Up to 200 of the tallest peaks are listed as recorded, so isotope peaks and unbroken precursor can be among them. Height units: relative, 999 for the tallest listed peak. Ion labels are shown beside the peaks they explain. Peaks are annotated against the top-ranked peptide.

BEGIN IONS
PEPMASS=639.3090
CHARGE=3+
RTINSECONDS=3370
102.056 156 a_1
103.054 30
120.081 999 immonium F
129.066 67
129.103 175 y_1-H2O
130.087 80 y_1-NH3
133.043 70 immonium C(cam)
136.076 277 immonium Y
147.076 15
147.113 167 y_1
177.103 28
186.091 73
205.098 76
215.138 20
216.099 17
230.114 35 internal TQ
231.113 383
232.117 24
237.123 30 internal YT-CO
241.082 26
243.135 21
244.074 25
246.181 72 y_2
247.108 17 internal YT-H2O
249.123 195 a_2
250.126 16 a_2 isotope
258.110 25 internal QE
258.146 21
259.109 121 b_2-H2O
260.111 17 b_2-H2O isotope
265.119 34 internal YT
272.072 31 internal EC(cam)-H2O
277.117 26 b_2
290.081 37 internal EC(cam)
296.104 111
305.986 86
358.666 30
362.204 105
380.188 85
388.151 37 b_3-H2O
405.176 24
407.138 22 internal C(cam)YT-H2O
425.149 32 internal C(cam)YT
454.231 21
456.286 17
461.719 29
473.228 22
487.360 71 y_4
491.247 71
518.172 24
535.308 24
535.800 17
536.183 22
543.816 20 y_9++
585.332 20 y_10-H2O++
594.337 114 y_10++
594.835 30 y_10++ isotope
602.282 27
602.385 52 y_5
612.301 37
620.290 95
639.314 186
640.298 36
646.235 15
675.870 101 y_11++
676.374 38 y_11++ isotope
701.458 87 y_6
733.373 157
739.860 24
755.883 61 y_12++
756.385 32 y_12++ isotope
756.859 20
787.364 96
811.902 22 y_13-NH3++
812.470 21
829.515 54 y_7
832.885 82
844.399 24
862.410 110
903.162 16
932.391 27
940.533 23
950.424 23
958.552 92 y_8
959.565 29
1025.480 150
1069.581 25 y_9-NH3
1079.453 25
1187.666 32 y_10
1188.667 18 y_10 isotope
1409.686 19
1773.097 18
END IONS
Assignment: EFEC(cam)YTQEQVDKIVK - 0.99
Formula: C84H130N20O29S | Calculated monoisotopic mass: 1914.9033 Da | Error: +1.0 ppm | Bonds covered: 12 of 14 | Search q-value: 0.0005 | Protein: Succinate-semialdehyde dehydrogenase (NAD(P)+) (sucD, Q185L7) | Organism: Clostridioides difficile | Precursor neutral mass: 1914.905 Da

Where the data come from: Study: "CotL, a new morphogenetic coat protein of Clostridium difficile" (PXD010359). In terms of species, the sample is from Clostridioides difficile 630. The study characterises CotL, a spore coat protein of Clostridioides difficile needed for assembly of the spore coat and exosporium. Shotgun proteomics of purified spores was used to identify spore proteins. Only one run, from strain 630 spores, is deposited here. Sample conditions: strain: 630; material: spores; extract: total spore proteins, urea 8 M. Enzyme used for proteolysis: trypsin. Instrument: Q Exactive HF, HCD.